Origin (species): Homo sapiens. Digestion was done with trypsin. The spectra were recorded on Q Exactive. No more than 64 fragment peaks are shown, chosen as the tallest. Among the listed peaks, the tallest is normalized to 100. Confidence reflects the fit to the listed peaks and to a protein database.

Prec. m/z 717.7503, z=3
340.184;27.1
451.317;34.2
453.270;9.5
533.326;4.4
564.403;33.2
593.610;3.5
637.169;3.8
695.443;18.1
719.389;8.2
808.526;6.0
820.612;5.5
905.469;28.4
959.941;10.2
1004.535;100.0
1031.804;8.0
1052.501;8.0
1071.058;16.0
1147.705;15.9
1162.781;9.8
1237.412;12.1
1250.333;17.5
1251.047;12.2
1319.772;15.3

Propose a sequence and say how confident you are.
[TMTpro]-LDEGWVPLEIMIK[TMTpro] [confident]

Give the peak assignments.
int. PLE (340.184), y1 (451.317), int. PLEI (453.270), b2 (533.326), y2 (564.403), y3 (695.443), b4 (719.389), y4 (808.526), b5 (905.469), b6 (1004.535), y7 (1147.705)

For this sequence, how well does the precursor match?
Expected m/z 717.7508; deviation -0.7 ppm.

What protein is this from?
Lupus La protein (SSB, P05455), residues 42 to 54.

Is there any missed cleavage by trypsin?
None present.

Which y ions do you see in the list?
y1, y2, y3, y4 and y7.